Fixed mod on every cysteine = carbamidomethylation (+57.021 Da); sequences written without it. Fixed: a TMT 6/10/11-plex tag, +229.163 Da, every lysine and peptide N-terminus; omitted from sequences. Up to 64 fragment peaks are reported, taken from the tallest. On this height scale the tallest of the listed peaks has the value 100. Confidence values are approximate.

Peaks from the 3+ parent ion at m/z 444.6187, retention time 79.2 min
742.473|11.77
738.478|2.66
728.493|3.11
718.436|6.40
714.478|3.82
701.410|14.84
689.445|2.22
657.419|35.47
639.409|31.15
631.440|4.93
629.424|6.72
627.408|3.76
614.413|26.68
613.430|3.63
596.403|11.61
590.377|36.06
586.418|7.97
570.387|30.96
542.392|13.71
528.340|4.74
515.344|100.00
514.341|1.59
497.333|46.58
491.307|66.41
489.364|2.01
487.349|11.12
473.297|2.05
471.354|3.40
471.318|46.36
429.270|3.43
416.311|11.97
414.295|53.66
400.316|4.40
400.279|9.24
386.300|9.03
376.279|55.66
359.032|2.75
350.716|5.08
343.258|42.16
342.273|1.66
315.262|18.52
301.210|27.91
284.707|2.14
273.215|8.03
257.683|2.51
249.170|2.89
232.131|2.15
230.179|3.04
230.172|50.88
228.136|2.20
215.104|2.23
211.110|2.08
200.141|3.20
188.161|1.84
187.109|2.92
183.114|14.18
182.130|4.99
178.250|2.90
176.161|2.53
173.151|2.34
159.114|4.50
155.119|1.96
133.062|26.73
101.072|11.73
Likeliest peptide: ALTVQVDK (prob. 0.99)
Modified residues: only the fixed ones
Bonds covered: 7 of 7
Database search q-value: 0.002
Source protein: Large ribosomal subunit protein uL15 (rplO, B8G1Y5)
Taxon: Desulfitobacterium hafniense
Neutral mass: 1330.834 Da
Order taken from the database: none
What each peak is:
m/z 101.072: immonium Q
m/z 187.109: int VD-CO
m/z 200.141: int VQ-CO
m/z 215.104: int VD
m/z 228.136: int VQ
m/z 230.172: intact tag
m/z 273.215: a1+
m/z 301.210: b1+
m/z 350.716: y4-H2O++
m/z 376.279: y1+
m/z 386.300: a2+
m/z 414.295: b2+
m/z 473.297: y2-H2O+
m/z 487.349: a3+
m/z 491.307: y2+
m/z 497.333: b3-H2O+
m/z 515.344: b3+
m/z 586.418: a4+
m/z 590.377: y3+
m/z 596.403: b4-H2O+
m/z 614.413: b4+
m/z 701.410: y4-NH3+
m/z 714.478: a5+
m/z 718.436: y4+
m/z 742.473: b5+

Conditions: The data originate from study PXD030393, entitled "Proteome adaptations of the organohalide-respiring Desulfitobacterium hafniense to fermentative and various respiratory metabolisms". The sample was obtained from Desulfitobacterium hafniense DCB-2. Experimental condition: strain: DCB-2; material: cells; extract: OFF-Gel peptide fraction; fraction: 04. Cleaved with trypsin. Data were collected with HCD fragmentation on Orbitrap Fusion Lumos.